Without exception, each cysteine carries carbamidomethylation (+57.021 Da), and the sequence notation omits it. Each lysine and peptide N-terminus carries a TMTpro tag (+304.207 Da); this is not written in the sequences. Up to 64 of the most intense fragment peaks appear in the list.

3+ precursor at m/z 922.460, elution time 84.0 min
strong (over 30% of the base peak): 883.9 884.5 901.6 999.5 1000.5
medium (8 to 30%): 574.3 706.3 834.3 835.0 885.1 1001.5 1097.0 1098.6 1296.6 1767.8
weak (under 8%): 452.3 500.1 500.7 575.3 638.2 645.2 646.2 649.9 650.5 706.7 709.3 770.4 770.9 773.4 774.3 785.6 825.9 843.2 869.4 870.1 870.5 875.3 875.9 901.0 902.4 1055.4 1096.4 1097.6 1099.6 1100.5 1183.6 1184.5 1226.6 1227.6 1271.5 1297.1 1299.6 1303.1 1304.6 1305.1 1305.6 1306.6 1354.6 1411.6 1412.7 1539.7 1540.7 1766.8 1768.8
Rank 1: FSVACWQDLQQVPEQAGENVR, probability 99%
Modified residues: only the fixed ones; Chemical formula: C114[13C]7H186N32[15N]2O38S; Explained intensity: 40%; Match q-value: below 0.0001; Source protein: Uncharacterized protein (KY5_2432, A0A291Q6N6); Stretches of unproven order: S2-V3, W6-Q7, D8-L9, P13-E14, G17-V20
Peak annotations: 574.3 is y5, 645.2 is y6, 773.4 is y7, 999.5 is y9, 1098.6 is y10, 1226.6 is y11, 1354.6 is y12, 452.3 is b1, 638.2 is b3, 709.3 is b4, 869.4 is b5, 1183.6 is b7, 1411.6 is b9, 706.3 is b9++, 1539.7 is b10, 770.4 is b10++, 834.3 is b11++, 1766.8 is b12, 883.9 is b12++, 1097.0 is b16++, 1296.6 is b20++, 575.3 is y5 13C, 646.2 is y6 13C, 1099.6 is y10 13C, 1412.7 is b9 13C, 1540.7 is b10 13C

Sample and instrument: Organism: Streptomyces formicae. Recorded for this sample: material: whole-cell biomass; medium: SFM agar; time: 5 days growth. The protein sample was treated with trypsin for digestion. Fragmentation was carried out by CID, with Orbitrap Eclipse as the instrument. Fragment m/z values are accurate only to about 0.5.